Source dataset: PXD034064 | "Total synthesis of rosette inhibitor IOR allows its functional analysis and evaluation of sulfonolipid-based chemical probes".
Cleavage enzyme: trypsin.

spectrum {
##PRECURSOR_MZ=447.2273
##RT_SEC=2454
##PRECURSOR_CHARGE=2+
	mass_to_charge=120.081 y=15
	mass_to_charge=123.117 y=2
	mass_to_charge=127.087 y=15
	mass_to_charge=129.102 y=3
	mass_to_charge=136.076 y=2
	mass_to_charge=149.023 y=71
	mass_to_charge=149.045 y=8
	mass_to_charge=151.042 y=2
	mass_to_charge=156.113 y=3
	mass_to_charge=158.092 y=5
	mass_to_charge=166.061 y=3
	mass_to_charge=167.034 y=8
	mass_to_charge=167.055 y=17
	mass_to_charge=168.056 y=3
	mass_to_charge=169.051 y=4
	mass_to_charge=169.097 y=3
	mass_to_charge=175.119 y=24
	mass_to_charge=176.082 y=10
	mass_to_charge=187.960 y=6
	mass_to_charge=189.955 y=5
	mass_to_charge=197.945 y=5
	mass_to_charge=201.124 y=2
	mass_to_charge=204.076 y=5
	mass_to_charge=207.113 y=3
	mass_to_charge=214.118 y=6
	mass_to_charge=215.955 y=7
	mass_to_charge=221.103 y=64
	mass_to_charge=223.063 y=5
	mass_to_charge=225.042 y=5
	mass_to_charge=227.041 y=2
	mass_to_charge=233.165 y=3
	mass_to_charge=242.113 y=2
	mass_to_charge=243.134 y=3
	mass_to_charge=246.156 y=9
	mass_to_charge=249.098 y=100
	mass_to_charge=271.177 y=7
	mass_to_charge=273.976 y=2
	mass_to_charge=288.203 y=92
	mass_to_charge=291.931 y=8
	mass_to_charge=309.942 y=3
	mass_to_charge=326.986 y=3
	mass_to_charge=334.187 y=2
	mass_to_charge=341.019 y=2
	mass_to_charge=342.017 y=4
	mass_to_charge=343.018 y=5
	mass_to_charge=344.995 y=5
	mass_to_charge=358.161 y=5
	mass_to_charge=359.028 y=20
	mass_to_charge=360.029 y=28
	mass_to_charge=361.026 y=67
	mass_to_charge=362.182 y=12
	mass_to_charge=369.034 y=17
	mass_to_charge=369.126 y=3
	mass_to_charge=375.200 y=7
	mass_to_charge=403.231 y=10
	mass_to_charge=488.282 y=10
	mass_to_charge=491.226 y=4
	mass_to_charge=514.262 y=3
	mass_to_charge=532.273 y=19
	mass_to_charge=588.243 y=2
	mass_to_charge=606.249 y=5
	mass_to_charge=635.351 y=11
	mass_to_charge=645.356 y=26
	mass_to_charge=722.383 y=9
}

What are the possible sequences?
(pyro)-QHLEDLR
Confidence: confident
Other contenders: none

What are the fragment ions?
y1-17 (158.092), y1 (175.119), a2 (221.103), internal LE (243.134), b2 (249.098), y2-17 (271.177), y2 (288.203), a3 (334.187), internal LED (358.161), b3 (362.182), y3 (403.231), b4 (491.226), y4-18 (514.262), y4 (532.273), b5-18 (588.243), b5 (606.249), y5 (645.356)